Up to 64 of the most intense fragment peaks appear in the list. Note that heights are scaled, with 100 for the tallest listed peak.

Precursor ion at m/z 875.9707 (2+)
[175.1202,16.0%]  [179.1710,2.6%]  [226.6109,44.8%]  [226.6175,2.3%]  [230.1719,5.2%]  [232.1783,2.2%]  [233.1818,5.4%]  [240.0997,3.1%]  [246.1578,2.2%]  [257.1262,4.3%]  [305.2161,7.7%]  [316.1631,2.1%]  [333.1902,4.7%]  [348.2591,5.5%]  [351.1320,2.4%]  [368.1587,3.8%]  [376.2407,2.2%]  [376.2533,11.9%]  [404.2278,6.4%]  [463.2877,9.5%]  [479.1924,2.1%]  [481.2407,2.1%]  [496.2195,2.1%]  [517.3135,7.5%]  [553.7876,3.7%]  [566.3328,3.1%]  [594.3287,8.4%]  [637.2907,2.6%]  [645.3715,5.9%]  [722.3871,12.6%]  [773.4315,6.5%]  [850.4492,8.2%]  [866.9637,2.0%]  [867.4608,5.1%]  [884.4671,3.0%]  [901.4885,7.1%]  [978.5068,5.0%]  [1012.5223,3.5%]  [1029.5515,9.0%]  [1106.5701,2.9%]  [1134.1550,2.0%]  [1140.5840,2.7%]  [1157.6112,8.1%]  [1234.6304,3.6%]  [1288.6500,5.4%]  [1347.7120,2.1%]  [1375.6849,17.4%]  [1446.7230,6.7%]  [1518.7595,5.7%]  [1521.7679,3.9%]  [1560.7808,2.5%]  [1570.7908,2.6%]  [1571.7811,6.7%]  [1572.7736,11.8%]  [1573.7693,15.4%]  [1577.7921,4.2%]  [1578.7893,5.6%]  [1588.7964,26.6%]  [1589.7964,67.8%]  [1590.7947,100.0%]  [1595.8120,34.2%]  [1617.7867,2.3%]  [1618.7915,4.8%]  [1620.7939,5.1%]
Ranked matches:
- [TMTpro]-ASMQQQQQLASAR, near certain
Modifications: a TMTpro tag on the N-terminus
Molecular formula: C65[13C]7H124N22[15N]2O24S
Calculated mass: 1749.9117 Da
Precursor error: +8.7 ppm
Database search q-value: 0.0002
Protein: Chromatin target of PRMT1 protein (Chtop, Q9CY57)
Peak labels: 175.12 (y1+), 246.16 (y2+), 333.19 (y3+), 404.23 (y4+), 517.31 (y5+), 645.37 (y6+), 773.43 (y7+), 901.49 (y8+), 1029.55 (y9+), 1157.61 (y10+), 1288.65 (y11+), 1375.68 (y12+), 376.25 (b1+), 463.29 (b2+), 594.33 (b3+), 722.39 (b4+), 850.45 (b5+), 978.51 (b6+), 1106.57 (b7+), 1234.63 (b8+), 1347.71 (b9+), 316.16 (y3-NH3+), 884.47 (y8-NH3+), 1012.52 (y9-NH3+), 1140.58 (y10-NH3+), 348.26 (a1+), 566.33 (a3+), 866.96 (precursor-H2O++), 867.46 (precursor-NH3++), 305.22 (intact tag)

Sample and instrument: The origin of the sample is Mus musculus. The sample: run type: fraction series; material: neocortex; fraction: basic pH fraction 54. Enzyme used for proteolysis: trypsin. The spectra come from Orbitrap Exploris 480, and fragmentation was by HCD.